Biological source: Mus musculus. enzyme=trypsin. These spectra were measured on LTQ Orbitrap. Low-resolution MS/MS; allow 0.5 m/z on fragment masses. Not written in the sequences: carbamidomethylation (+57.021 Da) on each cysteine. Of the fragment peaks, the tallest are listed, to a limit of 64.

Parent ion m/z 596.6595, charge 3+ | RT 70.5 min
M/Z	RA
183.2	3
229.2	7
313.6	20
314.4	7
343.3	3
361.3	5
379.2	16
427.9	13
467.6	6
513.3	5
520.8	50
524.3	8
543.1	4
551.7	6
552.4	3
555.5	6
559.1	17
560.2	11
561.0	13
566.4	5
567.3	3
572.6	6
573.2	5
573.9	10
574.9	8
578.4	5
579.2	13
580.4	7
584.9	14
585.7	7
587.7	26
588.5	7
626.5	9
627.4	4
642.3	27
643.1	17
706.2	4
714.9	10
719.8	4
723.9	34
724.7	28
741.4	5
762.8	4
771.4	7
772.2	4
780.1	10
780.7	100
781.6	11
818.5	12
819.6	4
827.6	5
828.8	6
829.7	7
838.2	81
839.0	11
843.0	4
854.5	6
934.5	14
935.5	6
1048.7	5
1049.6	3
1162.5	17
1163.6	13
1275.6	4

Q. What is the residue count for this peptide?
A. Peptide length = 14 residues.

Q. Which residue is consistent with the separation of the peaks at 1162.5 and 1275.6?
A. For a gap of 113.1, the match is leucine or isoleucine (L/I), with residue mass 113.1.

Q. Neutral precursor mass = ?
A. The expression (m/z − 1.00728) × 3 evaluates to 1786.957 Da.

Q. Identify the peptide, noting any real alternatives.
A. IDIYHYELDIK[Label:13C(6)]PEK[Label:13C(6)]
Est. probability: 99%

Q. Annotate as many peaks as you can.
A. 229.2: b2, 313.6: y5 2+, 361.3: y3-H2O, 379.2: y3, 427.9: y7 2+, 513.3: y4, 520.8: y12 3+, 524.3: b8 2+, 559.1: y13 3+, 573.9: y9 2+, 626.5: y5, 627.4: y5 isotope, 642.3: b5 or y10 2+, 714.9: y11-H2O 2+, 723.9: y11 2+, 741.4: y6, 780.7: y12 2+, 818.5: b13 2+, 838.2: y13 2+, 854.5: y7, 934.5: b7, 935.5: b7 isotope, 1162.5: b9, 1163.6: b9 isotope, 1275.6: b10

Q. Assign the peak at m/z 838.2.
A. m/z 838.2, ion y13 2+, the last 13 residues (DIYHYELDIKPEK), charge 2+.

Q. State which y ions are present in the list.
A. y3, y4, y5, y6, y7, y9, y11, y12 and y13.

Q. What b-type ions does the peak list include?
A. b2, b7, b8, b9, b10 and b13.